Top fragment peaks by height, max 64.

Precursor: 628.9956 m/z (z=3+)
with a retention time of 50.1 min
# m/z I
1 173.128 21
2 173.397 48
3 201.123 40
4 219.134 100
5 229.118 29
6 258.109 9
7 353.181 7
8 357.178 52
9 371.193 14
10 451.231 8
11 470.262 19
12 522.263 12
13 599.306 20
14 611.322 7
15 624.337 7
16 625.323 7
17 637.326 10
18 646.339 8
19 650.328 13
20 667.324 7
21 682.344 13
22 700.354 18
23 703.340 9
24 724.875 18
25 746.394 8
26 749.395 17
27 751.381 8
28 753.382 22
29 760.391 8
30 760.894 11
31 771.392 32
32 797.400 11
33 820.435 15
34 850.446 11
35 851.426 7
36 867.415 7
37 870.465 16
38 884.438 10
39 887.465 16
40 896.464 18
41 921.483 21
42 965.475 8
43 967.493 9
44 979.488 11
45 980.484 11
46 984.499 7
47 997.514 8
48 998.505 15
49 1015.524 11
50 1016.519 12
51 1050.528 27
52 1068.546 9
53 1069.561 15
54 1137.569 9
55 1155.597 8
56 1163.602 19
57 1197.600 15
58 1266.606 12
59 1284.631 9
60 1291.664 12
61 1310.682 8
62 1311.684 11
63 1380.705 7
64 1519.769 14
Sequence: VEQLETAVQALHEAFSL (prob. 99%)
Formula: C84H133N21O28 | Error: +1.1 ppm | Cleavages seen: 13 of 16 | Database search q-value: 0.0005 | Source protein: Aspartokinase (ask, A0A0D8FUD5) | Precursor neutral mass: 1883.965 Da
Fragment matches: a2 at 201.123, y2 at 219.134, b2 at 229.118, int. EQ at 258.109, int. EQL-18 at 353.181, b3 at 357.178, int. EQL at 371.193, int. ALHE at 451.231, b4 at 470.262, b5 at 599.306, b6-18 at 682.344, b6 at 700.354, y6 at 703.340, b13(2+) at 724.875, b14-18(2+) at 751.381, b7-18 at 753.382, b14(2+) at 760.391, b14(2+) 13C at 760.894, b7 at 771.392, b8 at 870.465, y8 at 887.465, y9-18 at 997.514, b9 at 998.505, y9 at 1015.524, y9 13C at 1016.519, b10 at 1069.561, b14 at 1519.769

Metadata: Sample species: Ferrimicrobium acidiphilum DSM 19497. The sample: run type: fraction series; strain: DSM 19497; material: cells; fraction: basic reverse phase fraction 03. Protein digestion was performed with trypsin. Acquisition details: instrument Orbitrap Fusion, fragmentation HCD.